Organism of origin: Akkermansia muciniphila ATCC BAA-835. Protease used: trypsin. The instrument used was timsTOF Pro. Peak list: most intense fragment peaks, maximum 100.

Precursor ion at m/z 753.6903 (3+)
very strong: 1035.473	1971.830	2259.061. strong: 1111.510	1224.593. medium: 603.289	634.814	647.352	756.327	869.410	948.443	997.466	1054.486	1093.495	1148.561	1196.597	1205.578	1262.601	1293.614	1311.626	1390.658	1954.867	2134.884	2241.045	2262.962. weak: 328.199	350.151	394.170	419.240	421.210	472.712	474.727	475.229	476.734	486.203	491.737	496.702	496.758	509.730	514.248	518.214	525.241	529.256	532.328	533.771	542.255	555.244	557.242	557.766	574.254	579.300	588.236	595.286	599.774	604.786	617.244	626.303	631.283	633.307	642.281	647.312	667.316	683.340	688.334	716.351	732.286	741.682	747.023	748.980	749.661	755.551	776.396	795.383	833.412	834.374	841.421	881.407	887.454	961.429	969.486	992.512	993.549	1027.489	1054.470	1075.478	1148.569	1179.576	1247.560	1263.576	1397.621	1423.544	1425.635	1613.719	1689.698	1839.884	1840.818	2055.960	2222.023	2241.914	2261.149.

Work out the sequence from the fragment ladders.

The 3+ precursor at m/z 753.6903 corresponds to a neutral mass of 2258.049 Da.

y ions, from the C-terminus, starting at water plus a proton (19.018):
y ion 419.240: +400.222 = an unread stretch
y ion 532.328: +113.088 = L/I
y ion 647.352: +115.024 = D
y ion 776.396: +129.044 = E
y ion 833.412: +57.016 = G
y ion 948.443: +115.031 = maybe D
y ion 1035.473: +87.030 = S
y ion 1148.561: +113.088 = L/I
y ion 1205.578: +57.017 = G
y ion 1262.601: +57.023 = G
y ion 1390.658: +128.057 = Q
Remaining mass between the last y ion and MH+: 868.40 = an unread stretch

Starting from a proton (1.007), the b series reads from the N-terminus:
b ion 555.244: +554.237 = an unread stretch
b ion 642.281: +87.037 = S
b ion 756.327: +114.046 = maybe N, or G + G
b ion 869.410: +113.083 = L/I
b ion 997.466: +128.056 = Q
b ion 1054.486: +57.020 = G
b ion 1111.510: +57.024 = G
b ion 1224.593: +113.083 = L/I
b ion 1311.626: +87.033 = S
b ion 1840.818: +529.192 = an unread stretch
Last b -> MH+ - H2O (whole peptide): 400.23 = an unread stretch

The steps fix <554.237>S<114.046>LQGGLS<115.031>GEDL<400.222>, where a mass stands for residues that they leave open. Each L may be isoleucine.

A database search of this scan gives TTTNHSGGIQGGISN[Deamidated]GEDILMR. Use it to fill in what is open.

554.237 Da is TTTNH, whose residues add up to 554.245.
114.046 Da is GG, whose residues add up to 114.043.
115.031 Da is N[Deamidated], whose residues add up to 115.027.
400.222 Da is LMR, whose residues add up to 400.226.
The peptide's calculated mass is 2258.060 Da.

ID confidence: very strong, 99%
Peak annotations:
| m/z | ion |
|---|---|
| 2259.061 | p |
| 1035.473 | y9 |
| 1224.593 | b13 |
| 1111.510 | b12 |
| 1196.597 | a13 |
| 1311.626 | b14 |
| 997.466 | b10 |
| 948.443 | y8 |
| 869.410 | b9 |
| 1262.601 | y12 |
| 1148.561 | y10 |
| 1390.658 | y13 |
| 1205.578 | y11 |
| 1054.486 | b11 |
| 1293.614 | b14-H2O |
| 1093.495 | b12-H2O |
| 647.352 | y5 |
| 603.289 | y11²⁺ |
| 756.327 | b8 |
| 833.412 | y7 |
| 647.312 | b14-H2O²⁺ |
| 419.240 | y3 |
| 642.281 | b6 |
| 776.396 | y6 |
| 1840.818 | b19 |
| 532.328 | y4 |
| 555.244 | b5 |
| 509.730 | y9-NH3²⁺ |
| 350.151 | b7²⁺ |
| 475.229 | y8²⁺ 13C |
| 474.727 | y8²⁺ |